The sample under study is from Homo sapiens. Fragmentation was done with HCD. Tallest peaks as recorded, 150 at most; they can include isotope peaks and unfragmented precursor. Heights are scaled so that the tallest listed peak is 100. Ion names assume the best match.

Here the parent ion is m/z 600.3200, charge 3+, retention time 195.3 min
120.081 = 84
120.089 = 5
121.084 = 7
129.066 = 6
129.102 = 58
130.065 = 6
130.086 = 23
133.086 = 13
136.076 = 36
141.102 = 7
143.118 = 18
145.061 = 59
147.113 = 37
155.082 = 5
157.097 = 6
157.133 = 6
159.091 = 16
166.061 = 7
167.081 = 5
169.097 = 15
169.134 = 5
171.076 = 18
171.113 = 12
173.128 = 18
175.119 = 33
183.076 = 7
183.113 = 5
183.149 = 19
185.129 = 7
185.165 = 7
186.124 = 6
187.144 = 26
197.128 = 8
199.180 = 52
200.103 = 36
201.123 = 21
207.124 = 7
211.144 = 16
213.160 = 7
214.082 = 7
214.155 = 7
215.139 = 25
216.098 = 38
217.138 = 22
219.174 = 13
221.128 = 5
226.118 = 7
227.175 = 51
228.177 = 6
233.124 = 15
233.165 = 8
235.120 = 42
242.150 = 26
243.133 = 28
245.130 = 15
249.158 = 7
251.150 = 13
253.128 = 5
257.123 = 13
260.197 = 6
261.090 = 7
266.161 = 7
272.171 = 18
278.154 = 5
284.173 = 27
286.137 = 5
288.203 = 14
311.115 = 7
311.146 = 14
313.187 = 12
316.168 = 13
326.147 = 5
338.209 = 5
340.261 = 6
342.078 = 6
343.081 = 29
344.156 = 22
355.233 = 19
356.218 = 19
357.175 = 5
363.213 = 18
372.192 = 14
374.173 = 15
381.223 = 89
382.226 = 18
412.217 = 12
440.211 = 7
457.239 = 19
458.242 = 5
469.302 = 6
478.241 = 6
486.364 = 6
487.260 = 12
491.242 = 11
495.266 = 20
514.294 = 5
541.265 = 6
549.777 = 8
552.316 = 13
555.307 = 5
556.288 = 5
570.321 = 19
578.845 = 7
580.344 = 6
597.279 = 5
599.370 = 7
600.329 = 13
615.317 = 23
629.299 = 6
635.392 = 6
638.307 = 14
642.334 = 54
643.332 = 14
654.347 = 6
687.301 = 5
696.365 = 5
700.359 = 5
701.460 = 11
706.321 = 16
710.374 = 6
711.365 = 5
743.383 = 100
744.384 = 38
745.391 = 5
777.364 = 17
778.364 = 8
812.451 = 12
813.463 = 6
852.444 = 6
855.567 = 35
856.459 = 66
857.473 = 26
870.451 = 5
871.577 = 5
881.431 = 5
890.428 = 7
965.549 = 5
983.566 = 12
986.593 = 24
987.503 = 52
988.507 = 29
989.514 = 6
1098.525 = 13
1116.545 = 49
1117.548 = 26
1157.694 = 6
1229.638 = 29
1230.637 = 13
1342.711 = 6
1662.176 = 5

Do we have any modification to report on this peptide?
No, there is none to report.

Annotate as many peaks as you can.
147.113,y1 +K
284.173,y2 +H
381.223,y3 +P
495.266,y4 +N
642.334,y5 +F
743.383,y6 +T
372.192,y6^2
856.459,y7 +L
987.503,y8 +M
1116.545,y9 +E
1229.638,y10 +L
615.317,y10^2
1342.711,y11 +L
145.061,b2 +SG
216.098,b3 +A
344.156,b4 +Q
457.239,b5 +L
570.321,b6 +L
812.451,b8 +LE
129.102,y1-H2O
130.086,y1-NH3
266.161,y2-H2O
363.213,y3-H2O
478.241,y4-NH3
1098.525,y9-H2O
549.777,y9-H2O^2
326.147,b4-H2O
440.211,b5-NH3
552.316,b6-H2O
129.066,int GA
187.144,int LT-CO
197.128,int LT-H2O
199.180,int LL-CO
200.103,int AQ
207.124,int PH-CO
214.155,int QL-CO
215.139,int LT
217.138,int ML-CO
227.175,int LL
235.120,int PH
242.150,int QL
243.133,int LE
245.130,int ML
257.123,int GAQ
261.090,int EM
313.187,int AQL
338.209,int LLE-H2O
340.261,int LLL
355.233,int QLL
356.218,int LLE
374.173,int LEM
469.302,int LLLE
487.260,int LLEM
120.081,F immonium
121.084,F immonium 13C
228.177,int LL 13C
382.226,y3 13C
458.242,b5 13C
643.332,y5 13C
744.384,y6 13C
745.391,y6 13C2
988.507,y8 13C
989.514,y8 13C2
1117.548,y9 13C
1230.637,y10 13C

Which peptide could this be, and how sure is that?
SGAQLLLEMLTFNPHK
Assignment confidence: confident, 99%

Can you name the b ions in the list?
b2, b3, b4, b5, b6 and b8.